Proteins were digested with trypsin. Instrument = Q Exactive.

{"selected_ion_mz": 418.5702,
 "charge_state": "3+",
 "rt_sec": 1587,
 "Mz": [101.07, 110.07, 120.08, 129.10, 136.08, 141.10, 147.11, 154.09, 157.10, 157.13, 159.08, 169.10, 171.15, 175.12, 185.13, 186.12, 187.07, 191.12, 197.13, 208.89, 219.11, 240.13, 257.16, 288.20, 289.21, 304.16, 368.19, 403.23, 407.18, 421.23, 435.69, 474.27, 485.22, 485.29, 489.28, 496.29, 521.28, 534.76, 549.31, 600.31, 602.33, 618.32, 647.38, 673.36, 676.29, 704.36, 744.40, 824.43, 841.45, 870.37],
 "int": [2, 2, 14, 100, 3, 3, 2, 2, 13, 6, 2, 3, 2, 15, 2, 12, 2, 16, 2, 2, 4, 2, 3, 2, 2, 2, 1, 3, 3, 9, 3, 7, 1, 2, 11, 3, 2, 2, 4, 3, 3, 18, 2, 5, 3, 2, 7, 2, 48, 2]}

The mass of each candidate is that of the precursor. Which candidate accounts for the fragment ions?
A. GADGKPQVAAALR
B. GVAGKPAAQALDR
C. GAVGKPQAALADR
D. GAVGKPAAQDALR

GVAGKPAAQALDR, candidate B.

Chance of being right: 99%
Fragment assignments:
* 129.10 = a2
* 841.45 = y8
* 175.12 = y1
* 157.10 = b2
* 186.12 = int GK
* 421.23 = y8^2
* 474.27 = y4
* 744.40 = y7
* 157.13 = int AL-28
* 673.36 = y6
* 549.31 = y11^2
* 602.33 = y5
* 257.16 = int AGK
* 403.23 = y3
* 169.10 = int PA
* 141.10 = int PA-28
* 240.13 = int PAA
* 185.13 = int AL
* 824.43 = y8-17
* 101.07 = Imm-Q
* 368.19 = int PAAQ